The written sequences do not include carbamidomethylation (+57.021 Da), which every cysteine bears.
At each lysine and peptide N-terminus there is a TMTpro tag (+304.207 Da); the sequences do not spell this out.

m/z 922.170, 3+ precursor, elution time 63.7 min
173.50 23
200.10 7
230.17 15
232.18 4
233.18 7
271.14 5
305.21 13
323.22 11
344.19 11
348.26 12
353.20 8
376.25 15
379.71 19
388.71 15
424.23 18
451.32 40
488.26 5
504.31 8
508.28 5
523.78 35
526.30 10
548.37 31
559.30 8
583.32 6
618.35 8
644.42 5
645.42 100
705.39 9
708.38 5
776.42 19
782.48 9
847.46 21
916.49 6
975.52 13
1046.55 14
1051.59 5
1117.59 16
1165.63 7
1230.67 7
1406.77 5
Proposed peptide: AQNSAAQAAIQGALNGPDHPPK - secure
Intensity explained: 68%; Bond coverage: 17 of 21; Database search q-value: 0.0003; From protein: Neuron navigator 3 (Nav3, A0A8I6ANV3); Precursor neutral mass: 2763.488 Da; Stretches of unproven order: G12-L14, G16-D18
Fragment ions:
645.42  y(3)
451.32  y(1)
548.37  y(2)
847.46  b(6)
776.42  b(5)
1117.59  b(9)
376.25  b(1)
1046.55  b(8)
975.52  b(7)
305.21  intact tag
348.26  a(1)
323.22  y(3)++
526.30  y(7)++
705.39  b(4)
782.48  y(4)
504.31  b(2)
618.35  b(3)
1230.67  b(10)
1165.63  y(8)
200.10  internal AQ
583.32  y(8)++
916.49  precursor-NH3+++
1406.77  y(11)
1051.59  y(7)
271.14  internal AAQ

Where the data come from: In terms of species, the sample is from Rattus norvegicus. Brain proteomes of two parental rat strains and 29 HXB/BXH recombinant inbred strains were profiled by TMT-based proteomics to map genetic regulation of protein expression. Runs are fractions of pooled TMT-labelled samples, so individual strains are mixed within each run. Sample conditions: material: whole brain. Digested with trypsin. How were the spectra acquired? On Orbitrap Fusion, using HCD.